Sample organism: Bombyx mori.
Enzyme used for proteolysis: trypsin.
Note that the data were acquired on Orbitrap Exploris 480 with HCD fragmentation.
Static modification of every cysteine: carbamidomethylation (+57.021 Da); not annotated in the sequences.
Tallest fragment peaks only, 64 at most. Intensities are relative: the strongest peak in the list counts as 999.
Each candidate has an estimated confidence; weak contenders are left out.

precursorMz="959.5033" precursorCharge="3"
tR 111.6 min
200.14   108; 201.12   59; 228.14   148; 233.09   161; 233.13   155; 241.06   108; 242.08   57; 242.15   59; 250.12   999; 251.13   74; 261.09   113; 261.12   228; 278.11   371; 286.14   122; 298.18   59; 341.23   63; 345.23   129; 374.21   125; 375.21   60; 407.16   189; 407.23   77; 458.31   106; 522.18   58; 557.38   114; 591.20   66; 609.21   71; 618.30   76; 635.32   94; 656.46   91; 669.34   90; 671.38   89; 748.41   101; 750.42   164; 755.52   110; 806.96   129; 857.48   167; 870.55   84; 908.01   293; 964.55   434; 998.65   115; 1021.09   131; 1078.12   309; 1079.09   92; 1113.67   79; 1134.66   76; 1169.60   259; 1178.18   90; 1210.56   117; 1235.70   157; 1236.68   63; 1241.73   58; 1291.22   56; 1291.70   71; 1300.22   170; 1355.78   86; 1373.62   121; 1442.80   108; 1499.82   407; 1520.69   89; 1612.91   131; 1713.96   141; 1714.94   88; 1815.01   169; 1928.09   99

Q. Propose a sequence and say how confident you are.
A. NYEDSINILTTLGSNQDKDVVVLGLR
Chance of being right: 99%

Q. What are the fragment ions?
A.
ion	m/z
a_2	250.12
y_18²⁺	964.55
y_14	1499.82
b_2	278.11
y_20²⁺	1078.12
y_17²⁺	908.01
b_3	407.16
y_24²⁺	1300.22
y_17	1815.01
y_16²⁺	857.48
y_14²⁺	750.42
y_23²⁺	1235.70
int. IN	228.14
y_16	1713.96
y_19²⁺	1021.09
y_15	1612.91
y_3	345.23
y_15²⁺	806.96
y_9	998.65
y_5	557.38
b_2-NH3	261.09
y_7	755.52
y_13	1442.80
int. IN-CO	200.14
y_4	458.31
y_18	1928.09
y_22²⁺	1178.18
y_12	1355.78
y_8	870.55
y_10	1113.67
y_21²⁺	1134.66
y_24-NH3²⁺	1291.70
b_5	609.21
b_5-H2O	591.20
int. SI	201.12
b_4	522.18
y_11	1241.73

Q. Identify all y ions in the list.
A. y3, y4, y5, y7, y8, y9, y10, y11, y12, y13, y14, y15, y16, y17, y18, y19, y20, y21, y22, y23 and y24.

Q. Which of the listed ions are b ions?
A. b2, b3, b4 and b5.

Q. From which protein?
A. Rieske domain-containing protein (A0A8R2AIR2), residues 333 to 358 (other genes whose proteins hold it: 1).